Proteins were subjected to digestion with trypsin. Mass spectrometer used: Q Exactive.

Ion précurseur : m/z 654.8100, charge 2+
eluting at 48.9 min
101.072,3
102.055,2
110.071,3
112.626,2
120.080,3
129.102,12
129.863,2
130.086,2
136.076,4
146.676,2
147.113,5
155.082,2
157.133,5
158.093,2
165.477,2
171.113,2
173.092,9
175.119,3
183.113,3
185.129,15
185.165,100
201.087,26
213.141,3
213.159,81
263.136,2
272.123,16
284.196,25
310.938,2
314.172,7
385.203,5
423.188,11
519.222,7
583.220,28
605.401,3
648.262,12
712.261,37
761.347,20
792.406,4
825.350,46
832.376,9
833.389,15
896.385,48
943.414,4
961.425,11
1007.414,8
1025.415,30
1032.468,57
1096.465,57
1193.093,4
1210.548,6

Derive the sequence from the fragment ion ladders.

Taking the precursor at m/z 654.8100 with its charge of 2+, we get a neutral mass of 1307.605 Da.

We read the y series from the C-terminus, starting from water plus a proton (19.018):
y1 147.113: +128.095 = K
y3 423.188: +276.075 = a gap that may be E + M(+15.99) (this step gives no order)
y4 583.220: +160.032 = C(+57.02)
y5 712.261: +129.041 = E
y6 825.350: +113.089 = L/I
y7 896.385: +71.035 = A
y8 1025.415: +129.030 = E
y9 1096.465: +71.050 = A
Delta (MH+ - last y): 212.15 = a gap that may be L/I + V (this step gives no order)

b ions in order from the N-terminus, measured from a proton (1.007):
b2 213.159: +212.152 = a gap that may be L/I + V (this step gives no order)
b3 284.196: +71.037 = A

Together the steps give (212.152 Da)AEALEC[Carbamidomethyl](276.075 Da)K, with each open stretch written as its mass. Leu and Ile weigh the same, so both are written L.

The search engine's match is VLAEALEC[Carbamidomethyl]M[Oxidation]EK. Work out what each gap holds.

VL weighs 212.152, for the gap of 212.152.
M[Oxidation]E weighs 276.078, for the gap of 276.075.
Calculated mass 1307.610 Da; observed 1307.605 Da.

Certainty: very high, 99%
Explained peaks: 147.11 (y1), 423.19 (y3), 583.22 (y4), 712.26 (y5), 825.35 (y6), 896.39 (y7), 1025.42 (y8), 1096.47 (y9), 213.16 (b2), 284.20 (b3), 129.10 (y1-18), 130.09 (y1-17), 519.22 (y4-64), 648.26 (y5-64), 761.35 (y6-64), 961.43 (y8-64), 1007.41 (y8-18), 1032.47 (y9-64), 185.17 (a2), 157.13 (internal LA-28), 173.09 (internal AE-28), 185.13 (internal LA), 201.09 (internal AE), 272.12 (internal AEA), 314.17 (internal LAE), 102.06 (imm(E))